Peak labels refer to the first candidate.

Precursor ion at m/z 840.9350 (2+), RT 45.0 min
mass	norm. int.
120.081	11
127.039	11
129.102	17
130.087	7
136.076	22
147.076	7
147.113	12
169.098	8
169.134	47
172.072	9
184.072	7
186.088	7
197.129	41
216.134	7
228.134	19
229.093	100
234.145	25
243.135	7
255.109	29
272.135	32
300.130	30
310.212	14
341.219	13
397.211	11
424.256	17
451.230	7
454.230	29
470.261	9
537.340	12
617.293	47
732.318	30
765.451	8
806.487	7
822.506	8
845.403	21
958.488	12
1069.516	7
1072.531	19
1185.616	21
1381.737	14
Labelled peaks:
147.113: y1
234.145: y2
397.211: y3
454.230: y4
617.293: y5
732.318: y6
845.403: y7
958.488: y8
1072.531: y9
1185.616: y10
1381.737: y12
229.093: b3
300.130: b4
129.102: y1-H2O
130.087: y1-NH3
216.134: y2-H2O
272.135: a4
169.098: AP internal
169.134: PV-CO internal
172.072: GN internal
186.088: NA internal
197.129: PV internal
228.134: LN internal
310.212: PVL internal
341.219: LNL internal
424.256: PVLN internal
537.340: PVLNL internal
136.076: imm Y
Match: GGNAPVLNLLDYGYSK
How sure: high, 99%
Modifications: none | Elemental formula: C76H117N19O24 | Error: +2.1 ppm | Backbone bonds with an ion: 12 of 15 | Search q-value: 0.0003 | Protein match: Large ribosomal subunit protein uL15 (AA0117_g11396, A0A177D6U9) | Protein positions: 95-110

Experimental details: Sample details: organism: Alternaria alternata; material: resting conidia. Protein cleavage by trypsin. Source instrument: Q Exactive.